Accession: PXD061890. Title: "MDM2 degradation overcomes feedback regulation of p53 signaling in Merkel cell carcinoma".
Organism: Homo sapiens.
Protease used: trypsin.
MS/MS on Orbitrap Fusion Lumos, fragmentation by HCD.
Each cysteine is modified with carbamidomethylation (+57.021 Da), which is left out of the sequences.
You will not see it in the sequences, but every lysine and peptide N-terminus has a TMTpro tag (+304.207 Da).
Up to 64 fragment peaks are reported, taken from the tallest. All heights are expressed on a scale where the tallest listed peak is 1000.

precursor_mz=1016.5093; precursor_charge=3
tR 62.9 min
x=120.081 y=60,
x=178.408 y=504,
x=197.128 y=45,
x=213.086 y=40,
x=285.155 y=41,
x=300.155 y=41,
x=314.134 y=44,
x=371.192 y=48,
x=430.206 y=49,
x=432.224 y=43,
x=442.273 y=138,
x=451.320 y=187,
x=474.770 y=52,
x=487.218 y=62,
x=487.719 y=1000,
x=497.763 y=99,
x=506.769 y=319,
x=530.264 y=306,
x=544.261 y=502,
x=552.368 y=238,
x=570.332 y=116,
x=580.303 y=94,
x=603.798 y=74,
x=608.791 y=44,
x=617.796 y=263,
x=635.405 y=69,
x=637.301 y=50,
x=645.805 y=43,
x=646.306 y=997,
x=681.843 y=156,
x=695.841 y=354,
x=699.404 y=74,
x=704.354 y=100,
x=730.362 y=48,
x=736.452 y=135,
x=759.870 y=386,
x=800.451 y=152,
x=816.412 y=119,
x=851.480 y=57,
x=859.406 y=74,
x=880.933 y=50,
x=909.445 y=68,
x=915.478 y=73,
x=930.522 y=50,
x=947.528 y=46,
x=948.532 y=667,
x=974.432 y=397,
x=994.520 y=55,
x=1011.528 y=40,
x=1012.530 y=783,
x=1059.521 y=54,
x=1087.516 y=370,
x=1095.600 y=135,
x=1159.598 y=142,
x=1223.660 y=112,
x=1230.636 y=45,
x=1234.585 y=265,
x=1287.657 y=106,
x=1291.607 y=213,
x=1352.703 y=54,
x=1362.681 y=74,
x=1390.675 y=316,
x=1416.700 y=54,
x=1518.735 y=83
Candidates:
  HQCEDIFGVQLEGAFPDTM[Oxidation]TK	confident, 99%
Theoretical neutral mass: 3046.5025 Da
Precursor error: +1.2 ppm
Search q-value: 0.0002
From protein: tRNA-dihydrouridine(47) synthase [NAD(P)(+)]-like (DUS3L, Q96G46)
Location: 356-376
Annotated peaks:
x=120.081 y=60 <imm(F)>,
x=178.408 y=504 <n/a>,
x=197.128 y=45 <n/a>,
x=213.086 y=40 <internal PD>,
x=285.155 y=41 <internal GVQ>,
x=300.155 y=41 <internal LEG>,
x=314.134 y=44 <internal PDT>,
x=371.192 y=48 <internal QLE>,
x=430.206 y=49 <b4++>,
x=432.224 y=43 <internal FGVQ>,
x=442.273 y=138 <b1>,
x=451.320 y=187 <y1>,
x=474.770 y=52 <y6-CH4SO++>,
x=487.218 y=62 <n/a>,
x=487.719 y=1000 <b5++>,
x=497.763 y=99 <y6-H2O++>,
x=506.769 y=319 <y6++>,
x=530.264 y=306 <n/a>,
x=544.261 y=502 <b6++>,
x=552.368 y=238 <y2>,
x=570.332 y=116 <b2>,
x=580.303 y=94 <y7++>,
x=603.798 y=74 <n/a>,
x=608.791 y=44 <b7-H2O++>,
x=617.796 y=263 <b7++>,
x=635.405 y=69 <y3-CH4SO>,
x=637.301 y=50 <b8-H2O++>,
x=645.805 y=43 <n/a>,
x=646.306 y=997 <b8++>,
x=681.843 y=156 <n/a>,
x=695.841 y=354 <b9++>,
x=699.404 y=74 <y3>,
x=704.354 y=100 <n/a>,
x=730.362 y=48 <b3>,
x=736.452 y=135 <y4-CH4SO>,
x=759.870 y=386 <b10++>,
x=800.451 y=152 <y4>,
x=816.412 y=119 <b11++>,
x=851.480 y=57 <y5-CH4SO>,
x=859.406 y=74 <b4>,
x=880.933 y=50 <b12++>,
x=909.445 y=68 <b13++>,
x=915.478 y=73 <y5>,
x=930.522 y=50 <n/a>,
x=947.528 y=46 <n/a>,
x=948.532 y=667 <y6-CH4SO>,
x=974.432 y=397 <b5>,
x=994.520 y=55 <y6-H2O>,
x=1011.528 y=40 <n/a>,
x=1012.530 y=783 <y6>,
x=1059.521 y=54 <a6>,
x=1087.516 y=370 <b6>,
x=1095.600 y=135 <y7-CH4SO>,
x=1159.598 y=142 <y7>,
x=1223.660 y=112 <y9-CH4SO>,
x=1230.636 y=45 <y8>,
x=1234.585 y=265 <b7>,
x=1287.657 y=106 <y9>,
x=1291.607 y=213 <b8>,
x=1352.703 y=54 <y10-CH4SO>,
x=1362.681 y=74 <a9>,
x=1390.675 y=316 <b9>,
x=1416.700 y=54 <y10>,
x=1518.735 y=83 <b10>